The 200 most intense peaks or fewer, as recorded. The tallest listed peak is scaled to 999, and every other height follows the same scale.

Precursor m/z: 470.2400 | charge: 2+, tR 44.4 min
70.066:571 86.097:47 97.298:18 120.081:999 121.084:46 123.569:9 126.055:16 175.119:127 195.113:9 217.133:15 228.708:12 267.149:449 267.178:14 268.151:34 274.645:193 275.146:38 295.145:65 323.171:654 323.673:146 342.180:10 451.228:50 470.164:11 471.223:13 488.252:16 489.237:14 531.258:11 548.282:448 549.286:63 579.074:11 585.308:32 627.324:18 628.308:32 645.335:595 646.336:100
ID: FFPPFER (probable, 95%)
Mods: none
Formula: C48H62N10O10
Calculated mass: 938.4650 Da
Precursor mass error: +0.4 ppm
Intensity explained: 96%
Bond coverage: 4 of 6
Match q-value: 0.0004
From protein: beta-glucosidase (CCNA_03149, A0A0H3CBJ4)
Taxon: Caulobacter vibrioides
Neutral mass: 938.465 Da
Specificity: one end was not made by the enzyme
Order taken from the database: F5-E6
Assignments: 175.119 y1 +R, 451.228 y3 +FE, 548.282 y4 +P, 274.645 y4^2, 645.335 y5 +P, 323.171 y5^2, 295.145 b2 +FF, 531.258 y4-17, 627.324 y5-18, 628.308 y5-17, 267.149 a2, 195.113 PP internal, 342.180 FPP internal, 471.223 PPFE internal, 70.066 immonium P, 120.081 immonium F, 121.084 immonium F+i, 268.151 a2+i, 275.146 y4^2+i, 323.673 y5^2+i, 549.286 y4+i, 646.336 y5+i

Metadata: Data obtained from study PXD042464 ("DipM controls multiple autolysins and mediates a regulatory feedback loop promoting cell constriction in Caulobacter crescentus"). Source organism: Caulobacter vibrioides. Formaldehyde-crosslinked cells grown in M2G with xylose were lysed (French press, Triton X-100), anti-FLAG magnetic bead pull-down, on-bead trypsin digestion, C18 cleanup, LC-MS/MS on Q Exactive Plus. Sample conditions: strain: NA1000 derivative; material: cells; extract: anti-FLAG co-immunoprecipitation after formaldehyde crosslinking. Proteins were proteolysed with trypsin. Fragment spectra were generated by HCD and measured on Q Exactive Plus.